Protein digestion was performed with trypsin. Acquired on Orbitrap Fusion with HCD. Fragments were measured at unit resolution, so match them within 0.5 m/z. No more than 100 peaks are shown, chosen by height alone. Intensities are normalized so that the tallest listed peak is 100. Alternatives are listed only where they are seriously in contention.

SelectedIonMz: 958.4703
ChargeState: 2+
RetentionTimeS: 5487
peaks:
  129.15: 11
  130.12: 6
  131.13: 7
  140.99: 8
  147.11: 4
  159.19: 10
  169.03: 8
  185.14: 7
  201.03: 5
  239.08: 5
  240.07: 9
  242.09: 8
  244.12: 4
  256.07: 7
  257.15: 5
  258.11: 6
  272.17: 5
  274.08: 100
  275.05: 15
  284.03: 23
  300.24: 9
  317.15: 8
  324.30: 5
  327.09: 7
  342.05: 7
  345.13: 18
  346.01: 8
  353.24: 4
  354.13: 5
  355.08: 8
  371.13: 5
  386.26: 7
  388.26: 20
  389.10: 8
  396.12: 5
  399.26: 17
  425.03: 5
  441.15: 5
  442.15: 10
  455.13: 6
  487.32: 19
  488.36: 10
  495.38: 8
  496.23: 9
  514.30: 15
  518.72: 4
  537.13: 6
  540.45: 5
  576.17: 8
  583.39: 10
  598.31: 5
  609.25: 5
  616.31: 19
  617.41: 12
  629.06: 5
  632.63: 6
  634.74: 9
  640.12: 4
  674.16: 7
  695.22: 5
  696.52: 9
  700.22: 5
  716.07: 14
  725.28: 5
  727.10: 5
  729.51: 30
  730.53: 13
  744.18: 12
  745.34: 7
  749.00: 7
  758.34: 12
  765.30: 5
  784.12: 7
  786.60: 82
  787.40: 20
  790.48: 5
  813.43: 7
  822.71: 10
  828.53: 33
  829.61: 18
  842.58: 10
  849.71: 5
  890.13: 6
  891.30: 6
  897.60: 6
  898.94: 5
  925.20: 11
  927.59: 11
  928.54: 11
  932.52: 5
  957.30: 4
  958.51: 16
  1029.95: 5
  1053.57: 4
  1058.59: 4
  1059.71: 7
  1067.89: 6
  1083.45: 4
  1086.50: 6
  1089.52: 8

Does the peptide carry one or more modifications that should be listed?
Modifications to report: none.

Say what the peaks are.
147.11  y1
388.26  y3
487.32  y4
616.31  y5
729.51  y6
828.53  y7
927.59  y8
1058.59  y9
786.60  y14++
159.19  b2
274.08  b3
345.13  b4
442.15  b5
258.11  y2-NH3
598.31  y5-H2O
140.99  b2-H2O
256.07  b3-H2O
327.09  b4-H2O
725.28  b8-H2O
131.13  a2
317.15  a4
730.53  y6 isotope
829.61  y7 isotope

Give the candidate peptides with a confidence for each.
TGDAPADDDMVVIEVLQK (99%)

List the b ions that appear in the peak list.
b2, b3, b4 and b5.

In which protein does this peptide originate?
GatB/YqeY domain-containing protein (N4G62_05340, A0ABU5LND3, Sphingomonas sanguinis), residues 41 to 58; it is shared, with other genes numbering 3.

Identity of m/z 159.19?
That peak, m/z 159.19, is b2: the first 2 residues (TG), charge 1+.

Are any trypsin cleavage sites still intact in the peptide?
No.